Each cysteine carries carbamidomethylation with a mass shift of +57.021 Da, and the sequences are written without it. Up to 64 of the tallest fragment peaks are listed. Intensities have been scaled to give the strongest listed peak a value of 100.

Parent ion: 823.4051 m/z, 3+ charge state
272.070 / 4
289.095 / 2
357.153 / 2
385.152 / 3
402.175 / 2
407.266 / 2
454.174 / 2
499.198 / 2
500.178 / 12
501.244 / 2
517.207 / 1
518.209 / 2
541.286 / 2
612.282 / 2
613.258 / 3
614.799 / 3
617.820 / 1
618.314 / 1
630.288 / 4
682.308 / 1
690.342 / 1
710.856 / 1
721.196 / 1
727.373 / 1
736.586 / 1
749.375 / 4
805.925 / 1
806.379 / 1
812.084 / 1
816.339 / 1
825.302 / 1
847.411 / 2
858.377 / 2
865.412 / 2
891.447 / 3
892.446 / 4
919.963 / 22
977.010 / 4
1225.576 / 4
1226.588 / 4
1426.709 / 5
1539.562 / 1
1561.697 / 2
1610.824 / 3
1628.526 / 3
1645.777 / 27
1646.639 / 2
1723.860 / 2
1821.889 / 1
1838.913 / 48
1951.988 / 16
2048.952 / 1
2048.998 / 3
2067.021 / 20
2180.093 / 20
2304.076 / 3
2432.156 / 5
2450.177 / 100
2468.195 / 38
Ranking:
#1 QCLDLGGNLASIHDQHTNSFLK | 99%
Chemical formula: C105H166N32O35S
Calculated monoisotopic mass: 2467.1914 Da
Intensity explained: 58%
Backbone bonds with an ion: 11 of 21
Ions assigned: 1838.913 is y17; 2468.195 is p; 919.963 is y17++; 2067.021 is y19; 2180.093 is y20; 1951.988 is y18; 500.178 is b4-NH3; 1426.709 is y12; 1226.588 is y10; 272.070 is b2-NH3; 1225.576 is b12-NH3; 630.288 is b5; 749.375 is y13++; 613.258 is b5-NH3; 385.152 is b3-NH3; 2048.998 is y19-H2O; 2304.076 is b21-H2O; 891.447 is y16++; 1610.824 is y14; 612.282 is b5-H2O; 499.198 is b4-H2O; 858.377 is b8; 402.175 is b3; 407.266 is y3; 289.095 is b2; 518.209 is HDQH internal; 727.373 is y20+++; 517.207 is b4; 1821.889 is y17-NH3; 805.925 is y14++; 690.342 is b13++

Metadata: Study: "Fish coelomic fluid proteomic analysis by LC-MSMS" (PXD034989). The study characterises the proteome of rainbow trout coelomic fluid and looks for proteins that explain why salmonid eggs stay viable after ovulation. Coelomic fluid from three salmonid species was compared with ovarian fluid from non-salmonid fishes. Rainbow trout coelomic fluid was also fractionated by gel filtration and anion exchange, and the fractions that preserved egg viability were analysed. Protease used: trypsin. Analysis was carried out on timsTOF Pro.